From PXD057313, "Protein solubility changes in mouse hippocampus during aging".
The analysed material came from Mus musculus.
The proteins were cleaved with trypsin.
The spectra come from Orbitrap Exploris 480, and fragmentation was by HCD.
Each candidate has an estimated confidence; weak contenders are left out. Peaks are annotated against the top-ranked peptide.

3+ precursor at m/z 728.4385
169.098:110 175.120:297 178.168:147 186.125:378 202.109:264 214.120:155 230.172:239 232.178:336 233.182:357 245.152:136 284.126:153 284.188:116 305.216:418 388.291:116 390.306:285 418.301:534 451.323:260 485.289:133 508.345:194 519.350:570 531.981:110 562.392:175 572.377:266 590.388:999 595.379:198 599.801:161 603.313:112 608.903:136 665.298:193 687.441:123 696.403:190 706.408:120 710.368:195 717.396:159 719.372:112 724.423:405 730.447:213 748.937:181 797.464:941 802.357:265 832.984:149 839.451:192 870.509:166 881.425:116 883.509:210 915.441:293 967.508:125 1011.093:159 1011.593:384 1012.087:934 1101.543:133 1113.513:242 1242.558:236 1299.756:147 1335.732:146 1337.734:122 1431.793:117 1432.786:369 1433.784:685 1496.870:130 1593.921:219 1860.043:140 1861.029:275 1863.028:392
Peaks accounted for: 451.323 is y1 +K[+304.2071] | 508.345 is y2 +G | 595.379 is y3 +S | 724.423 is y4 +E | 839.451 is y5 +D | 967.508 is y6 +Q | 1496.870 is y8 +PK[+304.2071] | 748.937 is y8 2+ | 1593.921 is y9 +P | 797.464 is y9 2+ | 531.981 is y9 3+ | 832.984 is y10 2+ +A | 883.509 is y11 2+ +T | 418.301 is b1 +[+304.2071]-L | 519.350 is b2 +T | 590.388 is b3 +A | 687.441 is b4 +P | 608.903 is b6 2+ +PK[+304.2071] | 730.447 is b8 2+ +QD | 706.408 is y4-H2O | 572.377 is b3-H2O | 390.306 is a1 | 562.392 is a3 | 169.098 is int(AP) | 870.509 is int(PPK[+304.2071]QD) | 305.216 is intact tag
Best candidate: [+304.2071]-LTAPPK[+304.2071]QDESGK[+304.2071] [very strong]
PTMs: a TMTpro tag on the N-terminus, a TMTpro tag on K6 and a TMTpro tag on K12; Calculated mass: 2182.2779 Da; Error: +7.2 ppm; Organism: Mus musculus; Neutral mass: 2182.294 Da